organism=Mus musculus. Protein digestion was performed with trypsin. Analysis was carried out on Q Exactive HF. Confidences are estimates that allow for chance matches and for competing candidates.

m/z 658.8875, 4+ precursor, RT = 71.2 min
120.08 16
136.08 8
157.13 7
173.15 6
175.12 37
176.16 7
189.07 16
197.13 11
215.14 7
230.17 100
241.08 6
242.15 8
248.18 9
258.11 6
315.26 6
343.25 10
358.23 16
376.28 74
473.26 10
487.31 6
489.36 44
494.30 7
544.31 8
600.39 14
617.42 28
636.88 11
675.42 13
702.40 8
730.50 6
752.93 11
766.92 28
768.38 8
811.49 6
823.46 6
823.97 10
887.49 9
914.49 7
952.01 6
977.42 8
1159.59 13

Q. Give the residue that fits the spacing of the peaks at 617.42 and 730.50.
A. Spacing 113.08 -> leucine or isoleucine (L/I), residue mass 113.08.

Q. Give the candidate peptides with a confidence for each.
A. ALK[TMT6plex]DEEK[TMT6plex]MELQEIQLK[TMT6plex] 99%

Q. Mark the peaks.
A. y1 +K[TMT6plex] (376.28), y2 +L (489.36), y3 +Q (617.42), y4 +I (730.50), b7(2+) (636.88), b8(2+) +M (702.40), b9(2+) +E (766.92), b10(2+) +L (823.46), b11(2+) +Q (887.49), b12(2+) +E (952.01), y3-17 (600.39), a2 (157.13), int(LQ) (242.15), int(QE) (258.11), int(EK[TMT6plex]) (487.31), intact tag (230.17), b10(2+) 13C (823.97)

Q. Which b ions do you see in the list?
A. b7, b8, b9, b10, b11 and b12.